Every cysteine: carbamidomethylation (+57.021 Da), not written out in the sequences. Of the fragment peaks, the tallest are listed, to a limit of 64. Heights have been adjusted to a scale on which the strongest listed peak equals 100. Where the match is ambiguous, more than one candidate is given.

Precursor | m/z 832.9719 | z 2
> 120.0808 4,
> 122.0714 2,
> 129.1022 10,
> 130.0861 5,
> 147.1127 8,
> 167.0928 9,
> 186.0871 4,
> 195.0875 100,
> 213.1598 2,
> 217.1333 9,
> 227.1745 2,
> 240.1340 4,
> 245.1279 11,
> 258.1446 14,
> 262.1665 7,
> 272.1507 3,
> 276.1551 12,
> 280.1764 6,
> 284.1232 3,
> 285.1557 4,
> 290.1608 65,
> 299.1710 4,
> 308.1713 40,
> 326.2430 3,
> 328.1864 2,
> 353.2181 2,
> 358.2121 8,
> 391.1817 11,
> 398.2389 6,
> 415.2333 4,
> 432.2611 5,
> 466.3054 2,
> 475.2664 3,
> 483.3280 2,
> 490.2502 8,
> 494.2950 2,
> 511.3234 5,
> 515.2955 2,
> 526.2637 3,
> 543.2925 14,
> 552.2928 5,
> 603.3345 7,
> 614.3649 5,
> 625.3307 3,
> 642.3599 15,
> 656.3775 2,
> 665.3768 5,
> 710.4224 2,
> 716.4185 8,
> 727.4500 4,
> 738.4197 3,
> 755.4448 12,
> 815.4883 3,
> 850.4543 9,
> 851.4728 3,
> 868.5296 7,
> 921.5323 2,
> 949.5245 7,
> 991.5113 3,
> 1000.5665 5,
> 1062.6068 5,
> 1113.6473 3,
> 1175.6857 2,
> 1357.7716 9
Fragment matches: 120.0808 (Imm-F) | 129.1022 (y1-H2O) | 130.0861 (y1-NH3) | 147.1127 (y1) | 167.0928 (a2) | 186.0871 (int GQ) | 195.0875 (b2) | 213.1598 (int VL) | 217.1333 (int PF-CO) | 227.1745 (int LL) | 245.1279 (int PF) | 258.1446 (y2-H2O) | 276.1551 (y2) | 280.1764 (a3) | 285.1557 (int GQV) | 290.1608 (b3-H2O) | 299.1710 (int LGQ) | 308.1713 (b3) | 326.2430 (int VLL) | 328.1864 (int LVD) | 358.2121 (int IPF) | 391.1817 (y3) | 398.2389 (int LGQV) | 415.2333 (int GIPF) | 475.2664 (b9++) | 490.2502 (y4) | 543.2925 (int PFLGQ) | 552.2928 (b5) | 603.3345 (y5) | 642.3599 (int PFLGQV) | 665.3768 (b6) | 716.4185 (y6) | 815.4883 (y7) | 850.4543 (b8) | 921.5323 (a9) | 949.5245 (b9) | 1000.5665 (y9) | 1062.6068 (b10) | 1113.6473 (y10) | 1175.6857 (b11) | 1357.7716 (y12)
Shortlist:
#1 HGIPFLGQVLLVDEK, probability 0.99
Modifications: none
Monoisotopic mass: 1663.9297 Da
Precursor mass error: -0.3 ppm
Share of listed intensity explained: 84%
Bond coverage: 11 of 14
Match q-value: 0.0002
Measured neutral mass: 1663.929 Da

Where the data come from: Proteins were cut into peptides with trypsin. Data were collected on Q Exactive.